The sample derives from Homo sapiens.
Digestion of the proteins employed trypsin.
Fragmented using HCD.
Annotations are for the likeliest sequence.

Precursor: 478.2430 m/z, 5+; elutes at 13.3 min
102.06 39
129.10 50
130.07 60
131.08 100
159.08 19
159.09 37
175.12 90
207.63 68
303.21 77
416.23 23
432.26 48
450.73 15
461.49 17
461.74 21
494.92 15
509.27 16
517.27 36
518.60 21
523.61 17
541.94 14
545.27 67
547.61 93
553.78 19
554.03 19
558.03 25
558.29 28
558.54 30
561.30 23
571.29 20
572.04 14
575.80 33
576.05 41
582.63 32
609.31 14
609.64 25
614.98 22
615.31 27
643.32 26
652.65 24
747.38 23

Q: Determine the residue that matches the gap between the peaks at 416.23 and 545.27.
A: The spacing of 129.04 matches glutamate (E), whose residue mass is 129.04.

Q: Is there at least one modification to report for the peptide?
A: Nope.

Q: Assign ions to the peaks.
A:
| m/z | ion |
|---|---|
| 102.06 | E immonium |
| 131.08 | a2 |
| 159.08 | b2 |
| 159.09 | W immonium |
| 175.12 | y1 |
| 207.63 | y3-H2O²⁺ |
| 303.21 | y2 |
| 416.23 | b4 |
| 432.26 | y3 |
| 509.27 | b13³⁺ |
| 517.27 | a5 |
| 545.27 | b5 |
| 547.61 | b14³⁺ |
| 561.30 | y4 |
| 582.63 | y13³⁺ |
| 609.64 | b15³⁺ |
| 614.98 | y14³⁺ |
| 615.31 | y14³⁺ M+1 |
| 652.65 | b16³⁺ |
| 747.38 | y5 |

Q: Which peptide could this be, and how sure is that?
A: SATREPPYRVPRDDWEEKR
Confidence: near certain

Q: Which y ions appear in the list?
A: y1, y2, y3, y4, y5, y13 and y14.

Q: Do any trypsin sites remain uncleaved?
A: It contains 4, located after R4, R9, R12 and K18.